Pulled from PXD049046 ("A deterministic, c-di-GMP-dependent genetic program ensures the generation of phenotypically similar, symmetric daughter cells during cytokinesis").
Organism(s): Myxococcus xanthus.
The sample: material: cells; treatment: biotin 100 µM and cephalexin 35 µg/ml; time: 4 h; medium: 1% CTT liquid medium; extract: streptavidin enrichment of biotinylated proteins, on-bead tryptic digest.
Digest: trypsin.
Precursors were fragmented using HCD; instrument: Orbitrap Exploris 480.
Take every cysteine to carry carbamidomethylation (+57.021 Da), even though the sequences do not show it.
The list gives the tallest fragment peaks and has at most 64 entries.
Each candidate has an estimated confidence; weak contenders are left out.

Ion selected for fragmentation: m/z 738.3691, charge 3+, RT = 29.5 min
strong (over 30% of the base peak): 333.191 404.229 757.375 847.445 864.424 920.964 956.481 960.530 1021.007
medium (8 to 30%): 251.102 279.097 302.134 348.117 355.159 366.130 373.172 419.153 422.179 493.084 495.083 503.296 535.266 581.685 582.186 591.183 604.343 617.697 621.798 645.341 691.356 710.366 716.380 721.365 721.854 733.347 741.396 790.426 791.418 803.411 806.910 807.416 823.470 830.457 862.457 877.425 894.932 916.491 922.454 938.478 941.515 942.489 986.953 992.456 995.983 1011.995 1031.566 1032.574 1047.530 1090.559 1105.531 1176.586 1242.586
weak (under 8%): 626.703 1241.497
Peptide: TAEALDVASLHLDADGVLSCR [near certain, 99%]
Mass error: +2.7 ppm
Share of listed intensity explained: 37%
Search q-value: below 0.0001
Protein: DUF1285 domain-containing protein (MXAN_1440, Q1DCC6)
Organism: Myxococcus xanthus
Order taken from the database: T1-A2, S9-L10, L12-D13, A14-D15, G16-V17, S19-R21
Fragment matches: 302.134: b3; 355.159: b4-H2O; 373.172: b4; 422.179: y3; 535.266: y4; 621.798: y11²⁺; 691.356: y6; 721.854: y13²⁺; 757.375: y14²⁺; 806.910: y15²⁺; 807.416: y15²⁺ iso1; 864.424: y16²⁺; 877.425: y8; 920.964: y17²⁺; 956.481: y18²⁺; 1011.995: y19-H2O²⁺; 1021.007: y19²⁺; 1090.559: b11-H2O; 1105.531: y10; 1242.586: y11